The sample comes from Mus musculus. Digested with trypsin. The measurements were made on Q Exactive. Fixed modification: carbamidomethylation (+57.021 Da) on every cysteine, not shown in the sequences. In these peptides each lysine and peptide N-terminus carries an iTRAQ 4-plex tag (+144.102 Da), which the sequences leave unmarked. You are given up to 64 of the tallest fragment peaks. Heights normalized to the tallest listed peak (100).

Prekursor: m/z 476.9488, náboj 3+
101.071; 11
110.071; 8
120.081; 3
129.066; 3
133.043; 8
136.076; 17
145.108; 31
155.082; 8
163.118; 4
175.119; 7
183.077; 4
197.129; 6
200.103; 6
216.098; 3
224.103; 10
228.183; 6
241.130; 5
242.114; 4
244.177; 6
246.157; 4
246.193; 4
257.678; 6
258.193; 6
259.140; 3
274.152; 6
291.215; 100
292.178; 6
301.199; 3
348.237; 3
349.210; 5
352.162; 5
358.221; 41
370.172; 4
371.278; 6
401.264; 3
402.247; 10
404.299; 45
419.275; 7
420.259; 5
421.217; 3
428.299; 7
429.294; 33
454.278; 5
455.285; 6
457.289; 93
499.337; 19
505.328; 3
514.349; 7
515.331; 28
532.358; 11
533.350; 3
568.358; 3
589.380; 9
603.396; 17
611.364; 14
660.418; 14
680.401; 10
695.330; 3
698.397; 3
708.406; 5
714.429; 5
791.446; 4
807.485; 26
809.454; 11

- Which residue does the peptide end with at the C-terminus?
  K = lysine.

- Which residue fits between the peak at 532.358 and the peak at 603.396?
  The step is 71.038; alanine (A) has residue mass 71.037 and matches it.

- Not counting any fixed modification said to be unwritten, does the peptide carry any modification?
  Negative.

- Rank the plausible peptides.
  VNVPGSQAQLK
Est. probability: 0.90

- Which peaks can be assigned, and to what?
  291.215 → y1
404.299 → y2
532.358 → y3
603.396 → y4
244.177 → b1
358.221 → b2
457.289 → b3
611.364 → b5
698.397 → b6
514.349 → y3-H2O
515.331 → y3-NH3
714.429 → y5-NH3
429.294 → a3
155.082 → int(PG)
197.129 → int(VP)
200.103 → int(QA)
216.098 → int(SQ)
224.103 → int(PGS-H2O)
242.114 → int(PGS)
370.172 → int(PGSQ)
101.071 → imm. Q
145.108 → intact tag